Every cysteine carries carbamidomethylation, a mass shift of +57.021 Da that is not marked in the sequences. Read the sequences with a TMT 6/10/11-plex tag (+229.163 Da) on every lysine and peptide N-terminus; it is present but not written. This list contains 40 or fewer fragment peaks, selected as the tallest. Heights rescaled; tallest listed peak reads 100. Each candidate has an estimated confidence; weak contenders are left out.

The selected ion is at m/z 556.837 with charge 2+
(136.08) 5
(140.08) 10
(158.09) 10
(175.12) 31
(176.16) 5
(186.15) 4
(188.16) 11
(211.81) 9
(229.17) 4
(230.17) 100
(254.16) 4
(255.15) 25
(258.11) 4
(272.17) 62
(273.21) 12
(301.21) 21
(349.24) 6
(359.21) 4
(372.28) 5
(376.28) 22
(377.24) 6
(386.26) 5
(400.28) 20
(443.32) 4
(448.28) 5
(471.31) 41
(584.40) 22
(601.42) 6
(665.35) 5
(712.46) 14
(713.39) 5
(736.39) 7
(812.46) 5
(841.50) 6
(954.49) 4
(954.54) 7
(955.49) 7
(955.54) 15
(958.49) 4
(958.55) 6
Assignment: AVALQEPR, very strong, 99%
Matched intensity: 71%
Backbone bonds with an ion: 7 of 7
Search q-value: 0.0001
Taxon: Mus musculus
Fragment assignments: 158.09 -> y1-NH3 | 175.12 -> y1 | 230.17 -> cleaved tag | 254.16 -> y2-H2O | 255.15 -> y2-NH3 | 258.11 -> int. QE | 272.17 -> y2 | 273.21 -> a1 | 301.21 -> b1 | 372.28 -> a2 | 400.28 -> b2 | 443.32 -> a3 | 471.31 -> b3 | 584.40 -> b4 | 712.46 -> b5 | 713.39 -> y6 | 812.46 -> y7 | 841.50 -> b6

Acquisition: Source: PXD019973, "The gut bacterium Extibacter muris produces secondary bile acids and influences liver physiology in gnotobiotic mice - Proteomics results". The sample comes from Mus musculus. Experimental condition: material: liver. Proteolytic enzyme: trypsin. MS instrument: Q Exactive HF.